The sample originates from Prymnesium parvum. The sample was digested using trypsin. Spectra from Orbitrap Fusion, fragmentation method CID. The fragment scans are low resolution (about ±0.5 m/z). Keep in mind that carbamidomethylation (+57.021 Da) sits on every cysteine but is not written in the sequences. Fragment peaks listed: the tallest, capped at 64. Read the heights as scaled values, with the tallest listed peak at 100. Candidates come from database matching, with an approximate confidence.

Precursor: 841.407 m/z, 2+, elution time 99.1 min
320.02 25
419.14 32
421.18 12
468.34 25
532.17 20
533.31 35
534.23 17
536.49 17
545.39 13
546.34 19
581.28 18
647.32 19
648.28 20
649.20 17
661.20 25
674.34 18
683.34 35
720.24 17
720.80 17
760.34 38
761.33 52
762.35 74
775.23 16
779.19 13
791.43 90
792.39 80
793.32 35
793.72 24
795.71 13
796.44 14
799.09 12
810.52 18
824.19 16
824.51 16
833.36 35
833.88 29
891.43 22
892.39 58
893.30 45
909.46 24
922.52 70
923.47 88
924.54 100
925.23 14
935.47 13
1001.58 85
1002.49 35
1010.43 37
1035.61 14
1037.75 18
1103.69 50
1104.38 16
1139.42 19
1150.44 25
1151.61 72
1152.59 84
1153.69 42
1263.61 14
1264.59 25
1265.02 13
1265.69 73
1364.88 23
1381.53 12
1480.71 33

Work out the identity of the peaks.
320.02 -> b3 | 419.14 -> b4 | 532.17 -> b5 | 647.32 -> b6 | 760.34 -> b7 | 791.43 -> y7 | 833.36 -> p-NH3²⁺ | 891.43 -> b8 | 922.52 -> y8 | 1035.61 -> y9 | 1150.44 -> y10 | 1151.61 -> b10 | 1263.61 -> y11

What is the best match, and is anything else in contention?
M[Oxidation]GDVIDIMPYEGVVK (0.99)

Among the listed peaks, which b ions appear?
b3, b4, b5, b6, b7, b8 and b10.

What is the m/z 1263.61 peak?
m/z 1263.61 is labelled y11, which refers to the last 11 residues (IDIMPYEGVVK), charge 1+.

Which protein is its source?
Aconitate hydratase B (AB1Y20_016560, A0AB34IB11), residues 328 to 342.